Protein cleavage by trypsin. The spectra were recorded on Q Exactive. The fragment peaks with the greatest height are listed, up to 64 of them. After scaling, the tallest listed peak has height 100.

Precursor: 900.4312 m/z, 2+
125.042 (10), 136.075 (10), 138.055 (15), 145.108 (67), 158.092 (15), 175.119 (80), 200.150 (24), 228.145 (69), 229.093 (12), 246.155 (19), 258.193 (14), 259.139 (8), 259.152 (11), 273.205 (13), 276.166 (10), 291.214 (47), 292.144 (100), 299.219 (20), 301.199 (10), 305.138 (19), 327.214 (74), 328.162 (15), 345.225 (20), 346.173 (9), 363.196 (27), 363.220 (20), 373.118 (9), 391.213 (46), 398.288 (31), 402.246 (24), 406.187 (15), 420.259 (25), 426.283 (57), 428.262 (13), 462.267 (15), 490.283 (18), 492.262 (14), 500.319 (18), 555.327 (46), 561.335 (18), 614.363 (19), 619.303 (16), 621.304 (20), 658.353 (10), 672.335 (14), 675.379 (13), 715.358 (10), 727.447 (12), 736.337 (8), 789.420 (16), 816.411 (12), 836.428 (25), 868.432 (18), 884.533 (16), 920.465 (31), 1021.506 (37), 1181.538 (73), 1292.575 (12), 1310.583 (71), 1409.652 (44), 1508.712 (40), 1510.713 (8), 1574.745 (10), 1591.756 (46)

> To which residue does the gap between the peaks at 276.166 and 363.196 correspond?
With a residue mass of 87.032, serine (S) matches the gap of 87.030.

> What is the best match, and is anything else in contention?
1) [iTRAQ4plex]-M[Oxidation]VVEC[Carbamidomethyl]TMNNVVSTR (99%)

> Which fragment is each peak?
292.144 is b1 | 175.119 is y1 | 327.214 is b2-CH4SO | 1181.538 is y10 | 1310.583 is y11 | 145.108 is cleaved tag | 426.283 is b3-CH4SO | 555.327 is b4-CH4SO | 391.213 is b2 | 1409.652 is y12 | 1508.712 is y13 | 1021.506 is y9 | 920.465 is y8 | 363.196 is y3 | 363.220 is a2 | 561.335 is y5 | 868.432 is parent-CH4SO²⁺ | 490.283 is b3 | 789.420 is y7 | 158.092 is y1-NH3 | 462.267 is y4 | 328.162 is internal NNV | 675.379 is y6 | 229.093 is internal NN | 1292.575 is y11-H2O | 715.358 is b5-CH4SO | 276.166 is y2 | 658.353 is y6-NH3 | 346.173 is y3-NH3 | 259.139 is y2-NH3

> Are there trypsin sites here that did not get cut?
No missed cleavages.

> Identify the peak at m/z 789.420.
m/z 789.420 is assigned as y7, that is, the last 7 residues (NNVVSTR), charge 1+.

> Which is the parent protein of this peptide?
Fatty acid-binding protein 9 (Fabp9, O08716), residues 114 to 127.

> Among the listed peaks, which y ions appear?
y1, y2, y3, y4, y5, y6, y7, y8, y9, y10, y11, y12 and y13.